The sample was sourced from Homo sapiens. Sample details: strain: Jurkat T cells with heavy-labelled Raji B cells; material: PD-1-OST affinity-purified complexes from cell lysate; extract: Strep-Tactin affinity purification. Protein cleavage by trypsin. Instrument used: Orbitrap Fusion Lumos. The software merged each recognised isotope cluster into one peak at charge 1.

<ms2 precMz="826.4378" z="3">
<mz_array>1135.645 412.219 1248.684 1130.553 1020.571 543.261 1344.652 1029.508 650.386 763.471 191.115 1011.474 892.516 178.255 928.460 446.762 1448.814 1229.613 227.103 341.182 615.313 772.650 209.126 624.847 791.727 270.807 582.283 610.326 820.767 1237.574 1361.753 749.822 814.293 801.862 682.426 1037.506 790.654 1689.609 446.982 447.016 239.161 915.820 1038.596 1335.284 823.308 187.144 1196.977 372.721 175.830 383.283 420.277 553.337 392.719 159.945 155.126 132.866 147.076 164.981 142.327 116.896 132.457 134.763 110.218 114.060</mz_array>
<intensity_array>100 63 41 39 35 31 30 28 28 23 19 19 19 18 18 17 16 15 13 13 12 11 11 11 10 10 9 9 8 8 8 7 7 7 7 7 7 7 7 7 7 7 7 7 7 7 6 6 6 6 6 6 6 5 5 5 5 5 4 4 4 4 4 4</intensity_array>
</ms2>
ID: R[Label:13C(6)15N(4)]IQEIIEQLDVTTSEYEK[Label:13C(6)15N(2)]EK[Label:13C(6)15N(2)], probability 99%
Chemical formula: C88[13C]18H175N19[15N]8O39; Explained intensity: 40%; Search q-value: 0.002; Protein match: 60 kDa heat shock protein, mitochondrial (HSPD1, P10809); Protein positions: 370-389; Organism: Homo sapiens; Order taken from the database: R1-I5, S14-E17, K18-E19
Annotated peaks:
155.126	y1
420.277	y3
446.762	b7^2
615.313	y10^2
624.847	b10^2
650.386	b5
763.471	b6
820.767	parent-NH3^3
892.516	b7
928.460	y7
1020.571	b8
1029.508	y8
1130.553	y9
1229.613	y10
1248.684	b10
1344.652	y11
1448.814	b12